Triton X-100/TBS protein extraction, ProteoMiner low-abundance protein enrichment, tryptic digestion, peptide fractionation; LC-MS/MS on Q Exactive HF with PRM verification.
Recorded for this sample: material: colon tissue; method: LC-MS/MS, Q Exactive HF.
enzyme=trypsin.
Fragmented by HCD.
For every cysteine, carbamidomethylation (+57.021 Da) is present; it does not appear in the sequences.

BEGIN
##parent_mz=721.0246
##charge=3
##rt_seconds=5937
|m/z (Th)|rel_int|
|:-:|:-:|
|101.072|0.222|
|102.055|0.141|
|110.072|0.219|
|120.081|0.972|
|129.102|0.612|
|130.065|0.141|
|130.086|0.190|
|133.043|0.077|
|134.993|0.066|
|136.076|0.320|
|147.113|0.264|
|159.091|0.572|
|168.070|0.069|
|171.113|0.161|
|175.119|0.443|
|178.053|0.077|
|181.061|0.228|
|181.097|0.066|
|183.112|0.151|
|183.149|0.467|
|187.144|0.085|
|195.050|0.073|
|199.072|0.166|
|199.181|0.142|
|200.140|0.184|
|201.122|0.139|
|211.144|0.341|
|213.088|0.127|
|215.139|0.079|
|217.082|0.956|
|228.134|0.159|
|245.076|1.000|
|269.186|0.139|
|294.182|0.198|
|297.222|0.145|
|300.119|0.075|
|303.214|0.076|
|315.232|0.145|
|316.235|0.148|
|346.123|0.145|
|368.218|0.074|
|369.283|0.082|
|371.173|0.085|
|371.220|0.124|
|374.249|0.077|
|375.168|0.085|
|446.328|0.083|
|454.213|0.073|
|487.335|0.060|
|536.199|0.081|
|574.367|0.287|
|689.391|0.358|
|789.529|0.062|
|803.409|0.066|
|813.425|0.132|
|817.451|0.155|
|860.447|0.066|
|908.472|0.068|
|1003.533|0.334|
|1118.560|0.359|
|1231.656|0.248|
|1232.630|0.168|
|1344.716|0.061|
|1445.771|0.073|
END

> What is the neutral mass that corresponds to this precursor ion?
That works out to 2160.052 Da: (m/z − 1.00728) × 3.

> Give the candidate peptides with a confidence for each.
DETPLCTLLDWQDSLAKR - 99%

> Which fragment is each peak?
175.119,y1
303.214,y2
374.249,y3
487.335,y4
574.367,y5
689.391,y6
817.451,y7
1003.533,y8
1118.560,y9
1231.656,y10
1344.716,y11
1445.771,y12
803.409,y13++
908.472,y15++
245.076,b2
346.123,b3
217.082,a2
183.112,int. SL-H2O
183.149,int. PL-CO
187.144,int. TL-CO
200.140,int. AK
201.122,int. SL
211.144,int. PL
215.139,int. TL
371.173,int. PLC
375.168,int. LCT
101.072,imm. Q
102.055,imm. E
133.043,imm. C(cam)
159.091,imm. W

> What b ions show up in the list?
b2 and b3.

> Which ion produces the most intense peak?
What appears at m/z 245.076 is b2, namely the first 2 residues (DE), charge 1+.